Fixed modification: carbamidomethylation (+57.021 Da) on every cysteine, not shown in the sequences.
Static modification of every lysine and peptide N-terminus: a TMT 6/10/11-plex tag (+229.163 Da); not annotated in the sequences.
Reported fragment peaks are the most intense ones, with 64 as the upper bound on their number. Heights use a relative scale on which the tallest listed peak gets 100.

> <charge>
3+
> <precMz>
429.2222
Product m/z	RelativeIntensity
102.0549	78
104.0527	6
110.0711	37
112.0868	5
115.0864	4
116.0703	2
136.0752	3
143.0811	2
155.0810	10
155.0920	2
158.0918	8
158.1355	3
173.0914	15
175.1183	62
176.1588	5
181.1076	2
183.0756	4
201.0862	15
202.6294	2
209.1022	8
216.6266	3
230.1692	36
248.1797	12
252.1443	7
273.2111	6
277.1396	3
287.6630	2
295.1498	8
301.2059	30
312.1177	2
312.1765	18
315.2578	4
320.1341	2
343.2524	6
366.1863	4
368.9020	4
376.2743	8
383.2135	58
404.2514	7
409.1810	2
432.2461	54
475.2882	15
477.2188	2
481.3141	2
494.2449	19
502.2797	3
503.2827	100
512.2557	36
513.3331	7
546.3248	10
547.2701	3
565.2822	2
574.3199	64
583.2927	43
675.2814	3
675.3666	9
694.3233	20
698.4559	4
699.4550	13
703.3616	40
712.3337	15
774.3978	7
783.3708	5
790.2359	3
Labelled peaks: y1 at 175.12, y2 at 312.18, y3 at 383.21, y4 at 512.26, y5 at 583.29, y6 at 712.33, y7 at 783.37, b1 at 301.21, b2 at 432.25, b3 at 503.28, b4 at 574.32, b5 at 703.36, b6 at 774.40, y1-NH3 at 158.09, y2-NH3 at 295.15, y3-NH3 at 366.19, y4-H2O at 494.24, y5-H2O at 565.28, y6-H2O at 694.32, b9-H2O 2+ at 547.27, a1 at 273.21, a2 at 404.25, a3 at 475.29, a4 at 546.32, a5 at 675.37, AA-CO internal at 115.09, AA internal at 143.08, AE-CO internal at 173.09, AH-CO internal at 181.11, AE-H2O internal at 183.08, AE internal at 201.09, AH internal at 209.10, AEAH internal at 409.18, immonium E at 102.05, immonium M at 104.05, immonium H at 110.07, immonium R-NH3 at 112.09, tag ion at 230.17
Best candidate: AMAAEAEAHR
Est. probability: 0.99
Chemical formula: C50[13C]4H89N16[15N]O17S
Error: +0.0 ppm
Matched intensity: 88%
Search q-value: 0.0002
Observed mass: 1284.645 Da

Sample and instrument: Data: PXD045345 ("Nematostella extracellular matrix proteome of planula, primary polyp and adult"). Species of origin: Nematostella vectensis. Experimental condition: material: decellularized mesoglea (extracellular matrix). Enzyme: trypsin. Instrument = Q Exactive.